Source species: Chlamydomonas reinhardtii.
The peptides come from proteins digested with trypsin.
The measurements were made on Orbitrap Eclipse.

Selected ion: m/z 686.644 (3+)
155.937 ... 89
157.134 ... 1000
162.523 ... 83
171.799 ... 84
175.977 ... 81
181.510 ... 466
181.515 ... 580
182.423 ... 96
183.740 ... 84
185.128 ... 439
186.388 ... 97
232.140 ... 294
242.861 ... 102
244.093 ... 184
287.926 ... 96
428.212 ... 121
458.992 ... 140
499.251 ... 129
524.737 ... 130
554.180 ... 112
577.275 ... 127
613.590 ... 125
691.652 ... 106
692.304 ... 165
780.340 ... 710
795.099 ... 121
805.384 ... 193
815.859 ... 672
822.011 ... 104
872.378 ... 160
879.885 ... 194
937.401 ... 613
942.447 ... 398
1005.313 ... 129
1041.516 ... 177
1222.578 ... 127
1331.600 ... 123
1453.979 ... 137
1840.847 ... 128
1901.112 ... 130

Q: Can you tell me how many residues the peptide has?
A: Residue count: 18.

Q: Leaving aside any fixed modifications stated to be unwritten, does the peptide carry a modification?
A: Yes, namely carbamidomethylation on C7.

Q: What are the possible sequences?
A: AIDQAGC[Carbamidomethyl]DWVHIDVMDGR [99%]

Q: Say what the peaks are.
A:
157.134	a2
185.128	b2
232.140	y2
244.093	int(DQ)
428.212	b4
499.251	b5
577.275	y5
692.304	y6
780.340	y13++
805.384	y7
815.859	y14++
879.885	y15++
937.401	y16++
942.447	y8
1041.516	y9

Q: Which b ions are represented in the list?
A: b2, b4 and b5.